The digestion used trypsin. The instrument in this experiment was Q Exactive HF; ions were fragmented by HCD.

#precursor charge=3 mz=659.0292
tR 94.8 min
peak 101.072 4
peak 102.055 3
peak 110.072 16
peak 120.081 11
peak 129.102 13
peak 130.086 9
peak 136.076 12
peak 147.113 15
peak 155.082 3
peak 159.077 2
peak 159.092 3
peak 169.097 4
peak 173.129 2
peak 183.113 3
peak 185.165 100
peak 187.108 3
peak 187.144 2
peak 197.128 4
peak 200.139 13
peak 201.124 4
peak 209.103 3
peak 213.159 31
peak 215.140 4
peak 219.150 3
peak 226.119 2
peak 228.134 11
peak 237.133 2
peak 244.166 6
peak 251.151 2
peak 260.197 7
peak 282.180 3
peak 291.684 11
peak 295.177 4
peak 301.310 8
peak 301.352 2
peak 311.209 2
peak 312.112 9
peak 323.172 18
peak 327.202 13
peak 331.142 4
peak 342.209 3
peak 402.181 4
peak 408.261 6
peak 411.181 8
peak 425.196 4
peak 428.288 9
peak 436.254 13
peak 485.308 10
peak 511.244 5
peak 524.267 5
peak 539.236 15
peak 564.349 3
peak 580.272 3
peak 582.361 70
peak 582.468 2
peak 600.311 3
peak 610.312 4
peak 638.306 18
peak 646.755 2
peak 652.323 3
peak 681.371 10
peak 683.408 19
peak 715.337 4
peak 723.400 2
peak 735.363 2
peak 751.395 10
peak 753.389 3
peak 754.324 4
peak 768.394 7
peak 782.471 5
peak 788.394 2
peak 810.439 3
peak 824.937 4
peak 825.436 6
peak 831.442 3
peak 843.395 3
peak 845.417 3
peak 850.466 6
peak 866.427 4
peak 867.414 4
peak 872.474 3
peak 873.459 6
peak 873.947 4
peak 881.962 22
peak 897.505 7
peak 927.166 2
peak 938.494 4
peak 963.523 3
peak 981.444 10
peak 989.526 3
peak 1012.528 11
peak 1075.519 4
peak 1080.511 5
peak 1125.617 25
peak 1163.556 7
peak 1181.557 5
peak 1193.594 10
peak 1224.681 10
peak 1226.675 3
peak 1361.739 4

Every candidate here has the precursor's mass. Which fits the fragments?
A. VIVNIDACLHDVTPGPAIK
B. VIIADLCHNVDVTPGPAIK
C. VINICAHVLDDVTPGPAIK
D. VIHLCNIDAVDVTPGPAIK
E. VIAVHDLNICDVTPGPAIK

Candidate C, VINICAHVLDDVTPGPAIK.

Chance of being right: 0.99
Peak assignments:
147.113: y1
260.197: y2
428.288: y4
485.308: y5
582.361: y6
291.684: y6++
683.408: y7
342.209: y7++
782.471: y8
897.505: y9
1012.528: y10
1125.617: y11
1224.681: y12
1361.739: y13
681.371: y13++
768.394: y15++
824.937: y16++
881.962: y17++
938.494: y18++
213.159: b2
327.202: b3
751.395: b7
850.466: b8
1193.594: b11
129.102: y1-H2O
130.086: y1-NH3
873.459: y17-NH3++
185.165: a2
723.400: a7
155.082: int(PG)
169.097: int(PA)
173.129: int(VT-CO)
183.113: int(VT-H2O)
200.139: int(IN-CO)
201.124: int(VT)
209.103: int(AH)
226.119: int(GPA)
228.134: int(IN)
237.133: int(HV)
282.180: int(PAI)
312.112: int(CAH)
323.172: int(PGPA)
331.142: int(NIC)
402.181: int(NICA)
411.181: int(CAHV)
425.196: int(ICAH)
436.254: int(PGPAI)
110.072: Imm-H
825.436: y16++ isotope